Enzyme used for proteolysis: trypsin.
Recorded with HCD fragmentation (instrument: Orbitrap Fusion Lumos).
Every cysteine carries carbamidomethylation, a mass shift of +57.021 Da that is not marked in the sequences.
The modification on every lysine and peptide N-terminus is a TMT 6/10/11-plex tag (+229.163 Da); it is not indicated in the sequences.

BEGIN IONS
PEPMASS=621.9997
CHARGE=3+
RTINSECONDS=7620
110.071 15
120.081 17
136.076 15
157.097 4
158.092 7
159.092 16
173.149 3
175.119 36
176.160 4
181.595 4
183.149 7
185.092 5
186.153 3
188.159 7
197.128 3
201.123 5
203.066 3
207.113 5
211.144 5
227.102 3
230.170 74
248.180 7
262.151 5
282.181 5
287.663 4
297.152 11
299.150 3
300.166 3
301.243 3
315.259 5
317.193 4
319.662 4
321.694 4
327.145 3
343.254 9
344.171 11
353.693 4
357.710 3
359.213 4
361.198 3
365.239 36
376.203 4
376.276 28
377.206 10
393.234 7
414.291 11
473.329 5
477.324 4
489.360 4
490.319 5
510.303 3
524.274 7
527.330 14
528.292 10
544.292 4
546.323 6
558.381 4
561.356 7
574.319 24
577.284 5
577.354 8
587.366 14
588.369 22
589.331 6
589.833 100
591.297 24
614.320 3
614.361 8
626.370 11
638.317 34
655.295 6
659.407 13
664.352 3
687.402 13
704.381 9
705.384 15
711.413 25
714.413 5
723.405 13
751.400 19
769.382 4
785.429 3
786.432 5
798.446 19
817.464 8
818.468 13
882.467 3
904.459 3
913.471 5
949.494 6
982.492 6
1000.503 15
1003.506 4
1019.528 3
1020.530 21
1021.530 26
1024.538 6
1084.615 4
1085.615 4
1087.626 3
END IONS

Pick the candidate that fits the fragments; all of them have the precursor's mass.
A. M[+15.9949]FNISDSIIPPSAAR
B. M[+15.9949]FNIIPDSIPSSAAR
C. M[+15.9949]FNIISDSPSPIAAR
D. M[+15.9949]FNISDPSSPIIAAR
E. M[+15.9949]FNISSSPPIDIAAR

Choice C (M[+15.9949]FNIISDSPSPIAAR).

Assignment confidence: near certain, 99%
Assigned peaks:
  120.081 imm(F)
  158.092 y1-NH3
  175.119 y1
  230.170 intact tag
  282.181 int. PIA
  300.166 y3-NH3
  317.193 y3
  377.206 b1
  510.303 y5-NH3
  524.274 b2
  527.330 y5
  574.319 b3-CH4SO
  614.361 y6
  638.317 b3
  687.402 b4-CH4SO
  711.413 y7
  723.405 a4
  751.400 b4
  798.446 y8
  913.471 y9
  982.492 y10-H2O
  1000.503 y10